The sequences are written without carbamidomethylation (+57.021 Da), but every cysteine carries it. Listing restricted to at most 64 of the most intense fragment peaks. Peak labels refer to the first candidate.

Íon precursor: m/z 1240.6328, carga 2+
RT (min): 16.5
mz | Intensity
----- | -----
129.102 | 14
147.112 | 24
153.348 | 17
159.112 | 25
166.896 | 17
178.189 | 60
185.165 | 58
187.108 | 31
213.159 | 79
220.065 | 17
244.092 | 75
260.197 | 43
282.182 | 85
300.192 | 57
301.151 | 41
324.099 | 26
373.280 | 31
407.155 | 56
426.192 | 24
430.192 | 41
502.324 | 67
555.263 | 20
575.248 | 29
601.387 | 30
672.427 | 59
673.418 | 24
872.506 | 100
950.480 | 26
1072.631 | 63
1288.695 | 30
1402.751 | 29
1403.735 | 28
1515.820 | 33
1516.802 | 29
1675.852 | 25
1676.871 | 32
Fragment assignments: y1 +K at 147.112; y2 +L at 260.197; y3 +I at 373.280; y4 +E at 502.324; y5 +V at 601.387; y6 +A at 672.427; y8 +AE at 872.506; y10 +SL at 1072.631; y13 +DNT at 1402.751; y14 +L at 1515.820; y15 +C at 1675.852; b2 +LV at 213.159; b3 +S at 300.192; y1-18 at 129.102; b3-18 at 282.182; a2 at 185.165; VS-28 internal at 159.112; VS internal at 187.108; NE internal at 244.092; SVN internal at 301.151; YC internal at 324.099; NEY internal at 407.155; SVNE internal at 430.192
Candidate: LVSVNEYCLDNTSLAEAVEILK [0.99]
Monoisotopic mass: 2479.2516 Da
Explained intensity: 76%
Bonds covered: 13 of 21
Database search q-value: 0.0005
Order not fixed by the main ion series: L1-V2, V4-Y7, D10-T12, S13-L14, A15-E16

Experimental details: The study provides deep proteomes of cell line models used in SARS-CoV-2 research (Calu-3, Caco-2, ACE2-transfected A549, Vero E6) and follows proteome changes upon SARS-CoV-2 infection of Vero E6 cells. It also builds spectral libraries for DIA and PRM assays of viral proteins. Conditions of this sample: material: cells. Peptides were produced with trypsin as the protease. Acquisition was done on Orbitrap Fusion Lumos.